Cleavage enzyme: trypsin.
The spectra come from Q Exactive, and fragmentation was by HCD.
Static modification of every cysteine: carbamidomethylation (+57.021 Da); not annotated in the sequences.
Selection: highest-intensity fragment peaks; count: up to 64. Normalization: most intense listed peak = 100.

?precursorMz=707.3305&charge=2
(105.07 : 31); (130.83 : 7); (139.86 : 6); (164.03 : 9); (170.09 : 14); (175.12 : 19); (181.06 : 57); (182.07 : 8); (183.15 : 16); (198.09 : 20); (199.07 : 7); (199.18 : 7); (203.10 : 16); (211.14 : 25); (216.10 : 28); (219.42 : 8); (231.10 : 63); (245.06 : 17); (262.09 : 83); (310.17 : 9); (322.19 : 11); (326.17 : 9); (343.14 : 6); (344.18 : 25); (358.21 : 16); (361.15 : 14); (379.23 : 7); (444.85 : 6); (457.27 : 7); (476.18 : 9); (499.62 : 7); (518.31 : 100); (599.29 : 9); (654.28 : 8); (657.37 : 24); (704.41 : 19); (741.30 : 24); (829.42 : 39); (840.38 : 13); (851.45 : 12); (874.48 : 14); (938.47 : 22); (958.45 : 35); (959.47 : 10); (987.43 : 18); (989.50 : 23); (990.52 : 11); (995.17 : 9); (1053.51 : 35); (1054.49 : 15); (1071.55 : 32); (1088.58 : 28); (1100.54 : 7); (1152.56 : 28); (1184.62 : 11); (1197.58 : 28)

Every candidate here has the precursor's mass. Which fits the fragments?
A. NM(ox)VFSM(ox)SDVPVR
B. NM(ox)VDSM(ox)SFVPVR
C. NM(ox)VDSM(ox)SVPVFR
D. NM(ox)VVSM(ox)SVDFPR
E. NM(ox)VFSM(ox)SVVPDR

NM(ox)VDSM(ox)SVPVFR, candidate C.

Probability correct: 0.99
Fragment ions: 175.12 [y1]; 198.09 [b2-CH4SO]; 245.06 [b2-NH3]; 262.09 [b2]; 322.19 [y2]; 343.14 [b3-H2O]; 361.15 [b3]; 476.18 [b4]; 518.31 [y4]; 704.41 [y6]; 851.45 [y7]; 874.48 [y8-CH4SO]; 938.47 [y8]; 989.50 [y9-CH4SO]; 1053.51 [y9]; 1152.56 [y10]
Likely co-fragmented peptide: TEILEGDGGPGTLR/2 at m/z 707.86, with 231.10 [b2]; 344.18 [b3]; 657.37 [y7]; 829.42 [y9]; 958.45 [y10]; 1184.62 [y12]